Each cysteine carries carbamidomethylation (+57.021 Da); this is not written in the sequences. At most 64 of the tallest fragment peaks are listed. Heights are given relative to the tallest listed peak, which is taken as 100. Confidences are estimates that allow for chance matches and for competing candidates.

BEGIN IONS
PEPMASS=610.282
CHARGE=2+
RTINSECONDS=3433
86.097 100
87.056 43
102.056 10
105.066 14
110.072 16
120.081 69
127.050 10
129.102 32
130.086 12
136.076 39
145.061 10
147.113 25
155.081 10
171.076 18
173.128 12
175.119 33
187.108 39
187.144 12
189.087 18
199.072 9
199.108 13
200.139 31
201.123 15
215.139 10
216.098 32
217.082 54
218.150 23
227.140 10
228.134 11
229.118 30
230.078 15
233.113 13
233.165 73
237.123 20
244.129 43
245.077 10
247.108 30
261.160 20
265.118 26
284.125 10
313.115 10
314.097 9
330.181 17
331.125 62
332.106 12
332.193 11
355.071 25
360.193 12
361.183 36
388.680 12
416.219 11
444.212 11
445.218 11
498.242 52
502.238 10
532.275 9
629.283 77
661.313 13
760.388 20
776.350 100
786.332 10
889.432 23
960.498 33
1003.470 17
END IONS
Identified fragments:
86.097 immonium L/I
87.056 immonium N
102.056 immonium E
110.072 immonium H
120.081 immonium F
175.119 y1
189.087 a2
199.072 b2-H2O
200.139 int. NL-CO
217.082 b2
228.134 int. NL
230.078 int. DN
233.165 int. LF-CO
261.160 int. LF
313.115 b3-H2O
314.097 b3-NH3
331.125 b3
361.183 y3
388.680 y6^2
444.212 b4
445.218 y7^2
498.242 y4
502.238 y8^2
629.283 y5
776.350 y6
889.432 y7
1003.470 y8
Top candidate: TDNLFMHGER
Confidence in the match: 0.99
Modifications: none | Calculated monoisotopic mass: 1218.5452 Da | Backbone bonds with an ion: 7 of 9 | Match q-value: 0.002 | Protein: Transcobalamin 1 (TCN1, A0A0B4UD87) | Residues: 171-180 | Observed mass: 1218.549 Da | Cleavage: one end was not made by the enzyme | Residues the ladder does not order: T1-D2, G8-E9

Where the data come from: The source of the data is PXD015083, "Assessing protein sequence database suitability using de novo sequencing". Experimental condition: organism: Leucoraja erinacea (little skate); material: ampullae of Lorenzini hydrogel; extract: tryptic digest, MCX solid phase extraction. enzyme=trypsin. Fragmented by HCD.